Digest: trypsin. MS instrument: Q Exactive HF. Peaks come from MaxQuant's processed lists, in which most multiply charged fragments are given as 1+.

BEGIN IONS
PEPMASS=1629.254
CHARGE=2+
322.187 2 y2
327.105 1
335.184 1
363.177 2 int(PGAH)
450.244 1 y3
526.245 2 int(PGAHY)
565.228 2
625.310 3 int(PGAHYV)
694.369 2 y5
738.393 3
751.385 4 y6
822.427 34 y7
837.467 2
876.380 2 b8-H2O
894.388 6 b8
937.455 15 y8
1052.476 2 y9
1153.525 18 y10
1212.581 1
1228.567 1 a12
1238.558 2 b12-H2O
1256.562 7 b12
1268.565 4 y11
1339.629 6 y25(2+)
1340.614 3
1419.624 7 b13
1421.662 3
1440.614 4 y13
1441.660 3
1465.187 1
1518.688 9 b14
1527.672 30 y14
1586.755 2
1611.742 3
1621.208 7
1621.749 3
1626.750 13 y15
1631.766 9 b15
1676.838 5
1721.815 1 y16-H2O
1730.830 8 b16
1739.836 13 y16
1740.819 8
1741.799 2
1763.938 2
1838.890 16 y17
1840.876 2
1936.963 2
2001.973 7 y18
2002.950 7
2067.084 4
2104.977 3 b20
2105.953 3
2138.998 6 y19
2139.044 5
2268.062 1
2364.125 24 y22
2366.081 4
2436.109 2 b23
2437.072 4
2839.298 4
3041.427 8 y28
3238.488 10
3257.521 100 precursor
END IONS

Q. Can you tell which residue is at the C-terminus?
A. R, arginine.

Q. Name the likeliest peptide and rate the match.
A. TDISYANEPGAHYVLVSTADTDDAGPFQFR
Confidence: 99%
Next best: nothing close